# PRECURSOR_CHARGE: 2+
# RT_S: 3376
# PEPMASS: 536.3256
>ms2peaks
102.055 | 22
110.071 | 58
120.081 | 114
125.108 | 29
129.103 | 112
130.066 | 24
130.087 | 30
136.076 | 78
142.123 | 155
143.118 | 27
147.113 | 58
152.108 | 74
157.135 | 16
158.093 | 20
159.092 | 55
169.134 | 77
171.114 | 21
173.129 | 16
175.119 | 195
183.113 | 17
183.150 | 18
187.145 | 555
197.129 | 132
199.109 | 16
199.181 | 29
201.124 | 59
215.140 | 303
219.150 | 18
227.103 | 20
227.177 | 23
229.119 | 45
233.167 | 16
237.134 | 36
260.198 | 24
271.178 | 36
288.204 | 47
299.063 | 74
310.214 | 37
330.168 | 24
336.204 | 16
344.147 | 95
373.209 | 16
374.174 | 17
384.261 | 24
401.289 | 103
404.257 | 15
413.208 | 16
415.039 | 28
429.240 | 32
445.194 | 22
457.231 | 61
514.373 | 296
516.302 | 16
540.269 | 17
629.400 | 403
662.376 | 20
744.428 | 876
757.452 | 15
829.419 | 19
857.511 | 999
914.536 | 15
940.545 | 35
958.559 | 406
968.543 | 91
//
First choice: LTIDDIILR (confidence 99%)
Modified residues: none; Elemental formula: C48H86N12O15; Cleavages seen: 8 of 8; Observed mass: 1070.637 Da; Residues whose order the peaks leave open: none
What each peak is:
- 158.093: y1-NH3
- 175.119: y1
- 187.145: a2
- 197.129: b2-H2O
- 199.181: internal II-CO
- 201.124: internal ID-CO
- 215.140: b2
- 227.177: internal II
- 229.119: internal ID
- 271.178: y2-NH3
- 288.204: y2
- 310.214: b3-H2O
- 330.168: internal TID
- 344.147: internal IDD
- 384.261: y3-NH3
- 401.289: y3
- 445.194: internal TIDD
- 457.231: internal IDDI
- 514.373: y4
- 540.269: b5-H2O
- 629.400: y5
- 744.428: y6
- 857.511: y7
- 940.545: y8-H2O
- 958.559: y8

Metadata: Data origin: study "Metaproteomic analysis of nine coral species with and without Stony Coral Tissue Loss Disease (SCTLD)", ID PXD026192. Sample details: organism: Pseudodiploria clivosa; material: coral nubbin (tissue with skeleton). Digested with trypsin. Run on Orbitrap Fusion Lumos.